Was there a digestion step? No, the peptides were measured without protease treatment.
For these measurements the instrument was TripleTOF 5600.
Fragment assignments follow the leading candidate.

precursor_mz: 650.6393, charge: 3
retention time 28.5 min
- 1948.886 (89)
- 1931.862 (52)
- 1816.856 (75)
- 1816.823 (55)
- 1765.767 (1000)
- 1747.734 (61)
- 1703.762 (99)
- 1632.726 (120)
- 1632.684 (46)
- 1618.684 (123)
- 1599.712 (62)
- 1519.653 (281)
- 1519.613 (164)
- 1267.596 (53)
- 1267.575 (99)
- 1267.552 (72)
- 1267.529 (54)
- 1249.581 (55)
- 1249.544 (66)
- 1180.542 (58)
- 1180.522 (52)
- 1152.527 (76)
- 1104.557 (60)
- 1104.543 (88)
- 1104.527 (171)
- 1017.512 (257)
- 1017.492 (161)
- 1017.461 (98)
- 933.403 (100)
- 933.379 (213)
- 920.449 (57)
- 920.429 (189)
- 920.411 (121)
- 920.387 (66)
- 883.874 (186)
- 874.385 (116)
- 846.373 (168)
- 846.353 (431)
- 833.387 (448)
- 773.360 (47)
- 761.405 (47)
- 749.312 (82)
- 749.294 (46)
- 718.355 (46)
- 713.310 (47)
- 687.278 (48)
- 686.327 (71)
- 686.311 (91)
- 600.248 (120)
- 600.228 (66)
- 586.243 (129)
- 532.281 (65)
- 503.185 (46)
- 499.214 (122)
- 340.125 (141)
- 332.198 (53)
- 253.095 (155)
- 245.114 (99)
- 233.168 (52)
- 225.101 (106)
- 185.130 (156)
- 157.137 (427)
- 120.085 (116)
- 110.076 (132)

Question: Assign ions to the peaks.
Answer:
  185.130 b2
  332.198 b3
  340.125 int(SHD)
  499.214 y4
  503.185 int(YSHD)
  586.243 y5
  749.312 y6
  846.353 y7
  874.385 y14-H2O²⁺
  933.403 y8
  1017.512 b8
  1104.543 b9
  1618.684 y13
  1703.762 b14
  1765.767 y14
  1816.856 b15

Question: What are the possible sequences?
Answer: AIFLRDWDSPYSHDLD (high)

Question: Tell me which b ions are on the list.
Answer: b2, b3, b8, b9, b14 and b15.

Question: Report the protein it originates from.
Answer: 5'-3' exonuclease PLD3 (PLD3, Q8IV08), residues 462 to 477.

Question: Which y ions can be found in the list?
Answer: y4, y5, y6, y7, y8, y13 and y14.